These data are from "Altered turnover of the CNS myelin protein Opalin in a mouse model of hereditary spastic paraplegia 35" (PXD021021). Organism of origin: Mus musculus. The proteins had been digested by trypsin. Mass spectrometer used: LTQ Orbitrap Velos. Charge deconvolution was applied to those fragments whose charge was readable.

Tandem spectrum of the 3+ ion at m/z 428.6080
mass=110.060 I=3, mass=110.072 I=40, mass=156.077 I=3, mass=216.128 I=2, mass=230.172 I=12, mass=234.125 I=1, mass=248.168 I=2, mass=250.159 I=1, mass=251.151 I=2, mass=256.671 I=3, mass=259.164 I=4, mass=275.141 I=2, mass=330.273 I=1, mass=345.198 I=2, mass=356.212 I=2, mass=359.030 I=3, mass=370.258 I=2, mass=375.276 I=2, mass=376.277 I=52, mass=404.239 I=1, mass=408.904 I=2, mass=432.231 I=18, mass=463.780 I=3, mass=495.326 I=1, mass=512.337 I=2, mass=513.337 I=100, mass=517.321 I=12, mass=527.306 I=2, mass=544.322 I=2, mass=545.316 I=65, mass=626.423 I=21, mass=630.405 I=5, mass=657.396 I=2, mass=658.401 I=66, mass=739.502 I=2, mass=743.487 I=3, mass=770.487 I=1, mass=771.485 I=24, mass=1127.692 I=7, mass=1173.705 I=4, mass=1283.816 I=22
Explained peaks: y1 (376.277), y2 (513.337), y3 (626.423), y4 (739.502), y4++ (370.258), b1 (345.198), b2 (432.231), b3 (545.316), b4 (658.401), b5 (771.485), y2-H2O (495.326), b3-H2O (527.306), a2 (404.239), a3 (517.321), a4 (630.405), a5 (743.487), precursor (1283.816), int(LH) (251.151), imm. H (110.072), intact tag (230.172)
Top candidate: [TMT6plex]-N[Deamidated]SILLHK[TMT6plex]
Probability correct: 99%
Mods: a TMT 6/10/11-plex tag on the N-terminus, deamidation on N1 and a TMT 6/10/11-plex tag on K7 | Precursor error: +0.5 ppm | Intensity explained: 89% | Backbone bonds with an ion: 6 of 6 | Measured neutral mass: 1282.802 Da